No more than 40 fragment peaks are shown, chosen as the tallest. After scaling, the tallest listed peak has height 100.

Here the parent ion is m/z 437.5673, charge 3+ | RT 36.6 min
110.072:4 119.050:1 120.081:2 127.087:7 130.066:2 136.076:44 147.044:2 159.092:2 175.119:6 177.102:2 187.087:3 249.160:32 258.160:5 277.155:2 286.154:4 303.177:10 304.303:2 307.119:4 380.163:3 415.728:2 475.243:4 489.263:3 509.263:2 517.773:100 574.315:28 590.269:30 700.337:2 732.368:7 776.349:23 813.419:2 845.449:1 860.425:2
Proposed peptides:
  YIGFLREEQR, 99%
Modified residues: none; Elemental formula: C59H91N17O17; Error: +1.7 ppm; Explained intensity: 70%; Cleavages seen: 6 of 9; From protein: Telomerase protein component 1 (TEP1, Q99973); Residues: 412-421
Fragment ions: 175.12: y1+ | 303.18: y2+ | 415.73: y6++ | 489.26: y7++ | 517.77: y8++ | 574.32: y9++ | 277.16: b2+ | 286.15: y2-NH3+ | 700.34: y5-NH3+ | 813.42: y6-NH3+ | 509.26: y8-NH3++ | 249.16: a2+ | 120.08: F immonium | 136.08: Y immonium

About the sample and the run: The sample is from Homo sapiens. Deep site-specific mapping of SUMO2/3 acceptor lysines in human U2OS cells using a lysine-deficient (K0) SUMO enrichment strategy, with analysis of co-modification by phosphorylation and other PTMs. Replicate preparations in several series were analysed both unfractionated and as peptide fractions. Sample conditions: strain: U2OS; material: cells; method: Q Exactive HF; fraction: F4. Peptides were produced with trypsin as the protease. The technique used to fragment the peptides was HCD.